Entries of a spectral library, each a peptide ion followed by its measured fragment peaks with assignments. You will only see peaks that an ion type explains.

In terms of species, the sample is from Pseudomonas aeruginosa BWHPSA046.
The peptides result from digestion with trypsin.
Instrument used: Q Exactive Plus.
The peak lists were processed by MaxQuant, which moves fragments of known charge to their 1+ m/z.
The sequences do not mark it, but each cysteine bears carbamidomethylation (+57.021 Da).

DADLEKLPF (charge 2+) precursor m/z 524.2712
(84.082 101) (immonium K-NH3)
(86.097 725) (immonium L/I)
(88.040 100) (a1)
(102.056 38) (immonium E)
(120.082 154) (immonium F)
(159.076 820) (a2)
(187.071 527) (b2)
(201.125 193) (int(DL-CO))
(229.119 107) (int(DL))
(240.135 121) (int(EK-H2O))
(258.147 107) (int(EK))
(263.139 999) (y2)
(302.100 440) (b3)
(371.228 234) (int(LEK))
(376.227 107) (y3)
(484.317 170) (int(LEKL))
(486.258 71) (int(DLEK))
(504.322 63) (y4)
(544.227 85) (b5)
(633.362 99) (y5)
(767.390 73) (b7-H2O)
(785.396 192) (b7)
Probability correct: 0.99